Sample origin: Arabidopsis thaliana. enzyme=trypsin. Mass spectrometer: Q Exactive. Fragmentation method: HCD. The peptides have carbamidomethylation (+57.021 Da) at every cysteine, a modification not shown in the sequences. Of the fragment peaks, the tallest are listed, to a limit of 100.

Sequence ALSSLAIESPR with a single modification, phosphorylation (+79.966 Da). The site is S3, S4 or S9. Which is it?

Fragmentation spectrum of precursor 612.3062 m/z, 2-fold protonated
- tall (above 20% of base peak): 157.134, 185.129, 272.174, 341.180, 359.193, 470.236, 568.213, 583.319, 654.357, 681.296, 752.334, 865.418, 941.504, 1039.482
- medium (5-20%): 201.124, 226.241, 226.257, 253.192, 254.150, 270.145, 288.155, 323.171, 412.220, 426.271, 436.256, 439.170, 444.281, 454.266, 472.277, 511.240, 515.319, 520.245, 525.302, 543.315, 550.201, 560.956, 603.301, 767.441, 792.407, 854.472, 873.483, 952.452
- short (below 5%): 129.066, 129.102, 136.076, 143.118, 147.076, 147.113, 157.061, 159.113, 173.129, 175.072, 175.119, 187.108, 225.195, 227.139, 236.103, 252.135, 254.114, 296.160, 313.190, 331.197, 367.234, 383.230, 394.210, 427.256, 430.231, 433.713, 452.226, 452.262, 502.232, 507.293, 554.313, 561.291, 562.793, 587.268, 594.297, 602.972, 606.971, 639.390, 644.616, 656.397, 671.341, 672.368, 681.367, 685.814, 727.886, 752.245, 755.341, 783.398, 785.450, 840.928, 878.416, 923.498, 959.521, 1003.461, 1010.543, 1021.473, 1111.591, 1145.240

The modification resides on S9; written in full, ALSSLAIES[Phospho]PR. b4 at 359.193, y5 at 681.296 and y6 at 752.334 will fit S9 but will not fit S4. ion(s): b4 at 359.193, y5 at 681.296 and y6 at 752.334 | fits: S9 | does not fit: S3.

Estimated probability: 0.99
Identified fragments: int SS-CO 147.076; int SS-H2O 157.061; a2 157.134; int LS-CO 173.129; int SS 175.072; y1 175.119; b2 185.129; int LS 201.124; b3-H2O 254.150; int LSS-H2O 270.145; y2 272.174; int LSS 288.155; a4 331.197; b4-H2O 341.180; b4 359.193; int LAIE 427.256; y3 439.170; a5 444.281; b5-H2O 454.266; y4-H3PO4 470.236; b5 472.277; y9-H2O 2+ 511.240; a6 515.319; y9 2+ 520.245; b6-H2O 525.302; b6 543.315; y4-H2O 550.201; y4 568.213; y5-H3PO4 583.319; parent-H2O 2+ 603.301; y6-H3PO4 654.357; b7 656.397; y5 681.296; y6 752.334; y7 865.418; y9-H3PO4 941.504; y9-H2O 1021.473; y9 1039.482